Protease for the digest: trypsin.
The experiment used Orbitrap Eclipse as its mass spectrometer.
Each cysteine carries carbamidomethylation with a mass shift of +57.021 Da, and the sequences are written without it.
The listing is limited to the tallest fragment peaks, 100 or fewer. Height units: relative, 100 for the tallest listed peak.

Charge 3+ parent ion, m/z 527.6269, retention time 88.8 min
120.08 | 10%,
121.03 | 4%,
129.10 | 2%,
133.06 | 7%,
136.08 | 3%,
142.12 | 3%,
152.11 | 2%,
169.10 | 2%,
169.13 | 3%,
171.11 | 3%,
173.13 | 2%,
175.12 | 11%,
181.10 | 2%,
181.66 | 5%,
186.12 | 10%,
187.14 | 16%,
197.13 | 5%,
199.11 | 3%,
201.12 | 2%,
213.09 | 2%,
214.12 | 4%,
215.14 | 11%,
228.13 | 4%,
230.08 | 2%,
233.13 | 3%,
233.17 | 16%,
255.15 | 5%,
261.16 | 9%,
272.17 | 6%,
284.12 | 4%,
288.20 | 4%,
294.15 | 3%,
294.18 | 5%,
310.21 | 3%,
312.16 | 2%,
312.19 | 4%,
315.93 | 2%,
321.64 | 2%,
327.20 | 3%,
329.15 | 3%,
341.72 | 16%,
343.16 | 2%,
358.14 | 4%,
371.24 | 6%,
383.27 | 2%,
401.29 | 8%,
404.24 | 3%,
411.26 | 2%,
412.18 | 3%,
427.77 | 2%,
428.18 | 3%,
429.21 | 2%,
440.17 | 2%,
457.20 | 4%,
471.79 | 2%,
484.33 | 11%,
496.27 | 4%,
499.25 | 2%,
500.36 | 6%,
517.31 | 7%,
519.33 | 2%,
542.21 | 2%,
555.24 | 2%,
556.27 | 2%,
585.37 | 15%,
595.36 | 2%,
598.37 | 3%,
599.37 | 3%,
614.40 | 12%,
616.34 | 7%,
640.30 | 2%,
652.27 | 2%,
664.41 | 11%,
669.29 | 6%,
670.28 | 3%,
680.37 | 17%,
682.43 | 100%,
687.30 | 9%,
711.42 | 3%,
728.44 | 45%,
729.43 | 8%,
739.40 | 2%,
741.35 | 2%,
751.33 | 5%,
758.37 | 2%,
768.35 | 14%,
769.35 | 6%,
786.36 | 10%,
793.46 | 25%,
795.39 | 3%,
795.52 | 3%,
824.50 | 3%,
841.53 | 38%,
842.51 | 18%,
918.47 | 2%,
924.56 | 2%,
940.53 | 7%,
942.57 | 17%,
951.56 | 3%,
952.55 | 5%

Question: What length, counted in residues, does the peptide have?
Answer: Number of residues: 14.

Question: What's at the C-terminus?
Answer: Residue: arginine (R).

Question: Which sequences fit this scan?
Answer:
  ETVQDNVLPTIVPR (99%)

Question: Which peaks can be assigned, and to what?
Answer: y1 (175.12); y3(2+) (186.12); b2-H2O (213.09); y2-NH3 (255.15); y2 (272.17); int. LPT-H2O (294.18); int. VLP (310.21); b3-H2O (312.16); int. LPT (312.19); int. NVL (327.20); int. DNV (329.15); y6(2+) (341.72); int. VQD (343.16); int. QDN (358.14); y3 (371.24); int. VLPT (411.26); int. VQDN (457.20); y4 (484.33); b5-H2O (555.24); y5 (585.37); y6-H2O (664.41); b6-H2O (669.29); b6-NH3 (670.28); y6 (682.43); b6 (687.30); a7 (758.37); b7-H2O (768.35); b7 (786.36)
Apparently also in the isolation window: LTINNVLLR, 2+, precursor 528.33. Ions: b2 (215.14); y2 (288.20); y3 (401.29); y4 (500.36); y5 (614.40); y6 (728.44); y7 (841.53); y8 (942.57)